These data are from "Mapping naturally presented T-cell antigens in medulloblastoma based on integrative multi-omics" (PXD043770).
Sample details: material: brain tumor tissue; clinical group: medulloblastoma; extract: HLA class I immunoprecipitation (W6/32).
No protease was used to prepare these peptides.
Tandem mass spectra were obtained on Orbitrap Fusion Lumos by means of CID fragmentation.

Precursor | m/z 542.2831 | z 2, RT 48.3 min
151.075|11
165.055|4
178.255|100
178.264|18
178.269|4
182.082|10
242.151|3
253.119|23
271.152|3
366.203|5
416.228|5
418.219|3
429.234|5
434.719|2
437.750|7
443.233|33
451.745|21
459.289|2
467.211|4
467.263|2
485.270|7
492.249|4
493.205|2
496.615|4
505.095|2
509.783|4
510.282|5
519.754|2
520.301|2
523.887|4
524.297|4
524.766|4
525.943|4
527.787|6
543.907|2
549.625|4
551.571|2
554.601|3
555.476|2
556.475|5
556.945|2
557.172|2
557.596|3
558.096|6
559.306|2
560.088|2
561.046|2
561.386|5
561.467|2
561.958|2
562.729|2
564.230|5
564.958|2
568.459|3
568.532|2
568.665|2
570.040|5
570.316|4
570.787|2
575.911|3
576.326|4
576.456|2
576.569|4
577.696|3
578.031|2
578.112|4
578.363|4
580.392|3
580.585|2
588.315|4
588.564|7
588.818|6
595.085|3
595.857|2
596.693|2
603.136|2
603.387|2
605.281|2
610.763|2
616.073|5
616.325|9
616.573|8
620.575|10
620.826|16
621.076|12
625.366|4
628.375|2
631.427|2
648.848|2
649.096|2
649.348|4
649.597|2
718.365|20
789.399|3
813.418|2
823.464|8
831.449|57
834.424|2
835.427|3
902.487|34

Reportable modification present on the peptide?
Nope.

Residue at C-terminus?
Tyrosine, symbol Y.

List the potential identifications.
{"NRYGNIIAY": "98%"}

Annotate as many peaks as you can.
182.08	y_1
253.12	y_2
271.15	b_2
366.20	y_3
416.23	b_7^2
443.23	b_8-NH3^2
451.75	b_8^2
605.28	b_5
718.37	b_6
813.42	y_7
831.45	b_7
902.49	b_8

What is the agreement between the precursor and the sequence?
Expected m/z 542.2827; deviation +0.7 ppm.

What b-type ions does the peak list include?
b2, b5, b6, b7 and b8.

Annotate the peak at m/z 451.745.
m/z 451.745 is identified as b_8^2, representing the first 8 residues (NRYGNIIA), charge 2+.

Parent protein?
Receptor-type tyrosine-protein phosphatase kappa (PTPRK, Q15262), residues 914 to 922; number of other genes with the same peptide: 1.